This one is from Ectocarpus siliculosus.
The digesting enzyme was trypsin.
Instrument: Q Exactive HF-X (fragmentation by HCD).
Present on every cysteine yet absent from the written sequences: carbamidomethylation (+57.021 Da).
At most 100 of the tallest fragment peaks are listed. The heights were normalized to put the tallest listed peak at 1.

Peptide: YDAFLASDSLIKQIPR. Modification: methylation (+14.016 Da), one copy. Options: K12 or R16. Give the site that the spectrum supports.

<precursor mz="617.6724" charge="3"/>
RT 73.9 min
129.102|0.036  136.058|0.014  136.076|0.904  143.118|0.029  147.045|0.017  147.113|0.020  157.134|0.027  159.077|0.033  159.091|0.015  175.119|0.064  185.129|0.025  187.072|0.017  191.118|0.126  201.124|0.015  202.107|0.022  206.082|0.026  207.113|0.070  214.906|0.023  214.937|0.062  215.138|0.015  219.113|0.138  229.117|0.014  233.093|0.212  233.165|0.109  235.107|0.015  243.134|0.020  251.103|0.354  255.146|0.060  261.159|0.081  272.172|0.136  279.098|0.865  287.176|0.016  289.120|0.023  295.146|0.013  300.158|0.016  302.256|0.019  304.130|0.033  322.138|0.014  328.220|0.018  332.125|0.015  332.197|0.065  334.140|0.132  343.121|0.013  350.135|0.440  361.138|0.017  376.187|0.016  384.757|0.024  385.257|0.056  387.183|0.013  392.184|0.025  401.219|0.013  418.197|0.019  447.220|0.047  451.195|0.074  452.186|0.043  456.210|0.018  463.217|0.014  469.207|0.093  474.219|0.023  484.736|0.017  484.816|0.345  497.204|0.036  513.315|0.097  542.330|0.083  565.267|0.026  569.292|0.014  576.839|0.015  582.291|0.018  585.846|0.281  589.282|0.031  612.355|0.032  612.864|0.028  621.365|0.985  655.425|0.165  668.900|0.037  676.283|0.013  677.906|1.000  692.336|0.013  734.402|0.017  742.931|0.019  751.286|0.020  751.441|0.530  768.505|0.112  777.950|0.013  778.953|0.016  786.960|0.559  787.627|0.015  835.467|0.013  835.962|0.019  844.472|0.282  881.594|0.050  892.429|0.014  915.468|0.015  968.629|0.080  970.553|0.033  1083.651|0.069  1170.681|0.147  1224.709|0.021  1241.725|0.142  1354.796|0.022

y(1) at 175.119, y(2) at 272.172 and y(4) at 513.315 can be matched with the modification on K12, but not with it on R16. Result: site K12, YDAFLASDSLIK[+14.0157]QIPR.

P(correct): 0.90
Fragment matches:
mz,ion
136.076,immonium Y
157.134,internal LA-CO
159.077,internal AS
175.119,y(1)
185.129,internal LA
187.072,internal DA
191.118,internal AF-CO
201.124,internal SL
219.113,internal AF
233.165,internal FL-CO
251.103,a(2)
255.146,y(2)-NH3
261.159,internal FL
272.172,y(2)
279.098,b(2)
322.138,a(3)
328.220,y(5)^2
332.125,b(3)-H2O
332.197,internal AFL
334.140,internal DAF
350.135,b(3)
361.138,internal ASDS
384.757,y(6)^2
385.257,y(3)
469.207,a(4)
484.816,y(8)^2
497.204,b(4)
513.315,y(4)
542.330,y(9)^2
576.839,y(10)-H2O^2
585.846,y(10)^2
612.355,y(11)-H2O^2
621.365,y(11)^2
655.425,y(5)
668.900,y(12)-H2O^2
677.906,y(12)^2
742.931,y(13)-NH3^2
751.441,y(13)^2
768.505,y(6)
777.950,y(14)-H2O^2
786.960,y(14)^2
835.467,y(15)-H2O^2
835.962,y(15)-NH3^2
844.472,y(15)^2
881.594,y(7)
968.629,y(8)
1083.651,y(9)
1170.681,y(10)
1241.725,y(11)
1354.796,y(12)